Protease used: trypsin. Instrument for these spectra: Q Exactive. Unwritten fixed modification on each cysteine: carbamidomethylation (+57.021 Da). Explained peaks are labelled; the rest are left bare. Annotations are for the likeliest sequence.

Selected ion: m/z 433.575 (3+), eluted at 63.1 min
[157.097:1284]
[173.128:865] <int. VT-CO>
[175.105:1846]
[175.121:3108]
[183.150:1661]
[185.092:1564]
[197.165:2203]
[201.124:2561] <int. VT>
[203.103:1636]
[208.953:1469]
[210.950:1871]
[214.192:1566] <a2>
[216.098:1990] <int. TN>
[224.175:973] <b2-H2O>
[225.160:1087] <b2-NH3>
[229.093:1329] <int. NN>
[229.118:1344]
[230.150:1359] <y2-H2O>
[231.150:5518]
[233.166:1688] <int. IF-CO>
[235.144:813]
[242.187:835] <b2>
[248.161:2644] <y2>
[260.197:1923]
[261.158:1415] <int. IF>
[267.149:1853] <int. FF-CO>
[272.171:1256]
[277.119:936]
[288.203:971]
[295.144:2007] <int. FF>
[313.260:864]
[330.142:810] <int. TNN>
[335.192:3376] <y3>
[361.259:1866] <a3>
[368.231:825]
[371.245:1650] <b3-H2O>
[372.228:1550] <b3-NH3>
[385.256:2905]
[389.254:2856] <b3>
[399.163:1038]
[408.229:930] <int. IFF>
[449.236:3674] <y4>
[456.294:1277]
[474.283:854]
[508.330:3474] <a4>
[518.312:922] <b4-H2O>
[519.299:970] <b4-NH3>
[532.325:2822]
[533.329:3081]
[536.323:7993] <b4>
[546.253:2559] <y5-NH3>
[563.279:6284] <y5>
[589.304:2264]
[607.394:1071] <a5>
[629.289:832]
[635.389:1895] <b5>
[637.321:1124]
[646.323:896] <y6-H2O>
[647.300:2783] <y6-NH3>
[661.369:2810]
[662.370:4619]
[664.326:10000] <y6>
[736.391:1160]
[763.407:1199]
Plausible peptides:
#1 KIFFVTNNSTK, 0.99
Calculated monoisotopic mass: 1297.7030 Da | Matched intensity: 58% | Bonds covered: 8 of 10 | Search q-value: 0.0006 | Measured neutral mass: 1297.703 Da | Stretches of unproven order: K1-I2, T10-K11